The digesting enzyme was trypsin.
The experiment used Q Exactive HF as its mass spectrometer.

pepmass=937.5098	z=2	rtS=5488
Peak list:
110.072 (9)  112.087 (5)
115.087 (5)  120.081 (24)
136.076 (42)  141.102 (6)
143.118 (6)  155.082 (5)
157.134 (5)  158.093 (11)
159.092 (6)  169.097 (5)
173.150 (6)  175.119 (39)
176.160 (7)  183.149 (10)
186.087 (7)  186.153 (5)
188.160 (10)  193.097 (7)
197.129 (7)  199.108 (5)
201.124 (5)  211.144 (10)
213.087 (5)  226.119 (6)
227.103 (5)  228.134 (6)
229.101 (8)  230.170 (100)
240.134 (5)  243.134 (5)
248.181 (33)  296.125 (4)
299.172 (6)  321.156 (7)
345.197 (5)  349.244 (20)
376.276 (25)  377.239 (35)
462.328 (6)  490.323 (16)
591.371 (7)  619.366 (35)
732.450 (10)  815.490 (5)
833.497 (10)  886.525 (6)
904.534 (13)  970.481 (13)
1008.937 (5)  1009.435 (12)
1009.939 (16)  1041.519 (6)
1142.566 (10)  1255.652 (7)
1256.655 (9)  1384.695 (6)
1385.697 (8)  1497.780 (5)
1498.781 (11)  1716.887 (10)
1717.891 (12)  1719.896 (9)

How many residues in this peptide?
Number of residues: 14.

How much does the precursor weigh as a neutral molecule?
1873.005 Da. Working: subtract the proton mass 1.00728 from the m/z, then multiply by 2.

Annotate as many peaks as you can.
112.09 is immonium R-NH3, 120.08 is immonium F, 136.08 is immonium Y, 141.10 is internal AP-CO, 158.09 is y1-NH3, 169.10 is internal AP, 175.12 is y1, 229.10 is internal PM, 230.17 is whole tag, 243.13 is internal LE, 321.16 is y2-NH3, 349.24 is a1, 377.24 is b1, 462.33 is a2, 490.32 is b2, 591.37 is a3, 619.37 is b3, 732.45 is b4, 815.49 is b5-H2O, 833.50 is b5, 886.53 is b6-H2O, 904.53 is b6, 970.48 is y8, 1041.52 is y9, 1142.57 is y10, 1255.65 is y11, 1256.66 is y11 M+1, 1384.70 is y12, 1385.70 is y12 M+1, 1497.78 is y13

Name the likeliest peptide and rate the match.
(tmt)-FLEITAPMVGTFYR
Certainty: 99%

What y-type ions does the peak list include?
y1, y8, y9, y10, y11, y12 and y13.

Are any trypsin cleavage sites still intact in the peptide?
No, none.

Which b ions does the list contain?
b1, b2, b3, b4, b5 and b6.